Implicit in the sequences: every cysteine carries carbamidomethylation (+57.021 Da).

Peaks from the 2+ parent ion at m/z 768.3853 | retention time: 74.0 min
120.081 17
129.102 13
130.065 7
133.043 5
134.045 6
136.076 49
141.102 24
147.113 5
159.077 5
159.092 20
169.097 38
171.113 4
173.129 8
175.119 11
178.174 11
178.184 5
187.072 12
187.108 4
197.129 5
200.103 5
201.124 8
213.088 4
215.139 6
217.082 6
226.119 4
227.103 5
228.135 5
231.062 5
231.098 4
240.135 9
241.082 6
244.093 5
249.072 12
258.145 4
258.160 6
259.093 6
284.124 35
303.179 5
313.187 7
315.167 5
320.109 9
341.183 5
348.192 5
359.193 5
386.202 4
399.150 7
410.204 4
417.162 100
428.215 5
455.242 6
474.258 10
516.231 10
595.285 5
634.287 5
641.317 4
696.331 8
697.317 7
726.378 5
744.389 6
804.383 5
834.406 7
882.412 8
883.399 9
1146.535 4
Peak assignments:
134.05 → y1 +D
249.07 → y2 +D
320.11 → y3 +A
417.16 → y4 +P
516.23 → y5 +V
258.15 → b3 +GSI
359.19 → b4 +T
744.39 → b8
231.06 → y2-H2O
399.15 → y4-H2O
240.14 → b3-H2O
341.18 → b4-H2O
428.22 → b5-H2O
726.38 → b8-H2O
284.12 → int(PAD)
313.19 → int(QAI)
315.17 → int(SVQ)
348.19 → int(AIY)
386.20 → int(SVQA)
136.08 → imm(Y)
Candidate: GSITSVQAIYVPADD 99%
Mods: none
Error: +3.0 ppm
Matched intensity: 45%
Backbone bonds with an ion: 8 of 14
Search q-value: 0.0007
Order taken from the database: G1-I3, S5-A8, I9-Y10

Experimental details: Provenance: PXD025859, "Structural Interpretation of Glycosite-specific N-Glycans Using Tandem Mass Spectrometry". Recorded for this sample: organism: Mus musculus; material: brain; treatment: sialidase. Protease: trypsin. Acquired on Orbitrap Fusion Lumos with HCD.